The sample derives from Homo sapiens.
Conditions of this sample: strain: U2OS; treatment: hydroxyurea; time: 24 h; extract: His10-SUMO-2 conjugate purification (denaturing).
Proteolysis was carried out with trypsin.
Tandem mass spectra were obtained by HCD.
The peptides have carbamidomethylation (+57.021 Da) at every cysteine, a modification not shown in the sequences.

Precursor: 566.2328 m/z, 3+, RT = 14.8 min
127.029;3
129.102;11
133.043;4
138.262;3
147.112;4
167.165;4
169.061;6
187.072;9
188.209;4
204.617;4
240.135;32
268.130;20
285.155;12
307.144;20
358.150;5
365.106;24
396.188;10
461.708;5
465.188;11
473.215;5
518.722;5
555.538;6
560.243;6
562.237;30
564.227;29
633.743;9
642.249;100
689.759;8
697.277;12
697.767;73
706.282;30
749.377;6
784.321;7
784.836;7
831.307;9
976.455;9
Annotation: y1 147.112 | y2 307.144 | y4 564.227 | y8(2+) 518.722 | y9(2+) 562.237 | y10(2+) 642.249 | y11(2+) 706.282 | y13(2+) 784.321 | b2 187.072 | y1-H2O 129.102 | y10-NH3(2+) 633.743 | y11-H2O(2+) 697.277 | y11-NH3(2+) 697.767 | b2-H2O 169.061 | b3-H2O 268.130 | b4-H2O 396.188 | GVQ internal 285.155 | C(cam) immonium 133.043
Matches:
1) EGVQCSDRNSPCCK (confidence 99%)
Mods: only the fixed ones; Monoisotopic mass: 1695.6763 Da; Precursor mass error: +0.1 ppm; Matched intensity: 72%; Precursor neutral mass: 1695.677 Da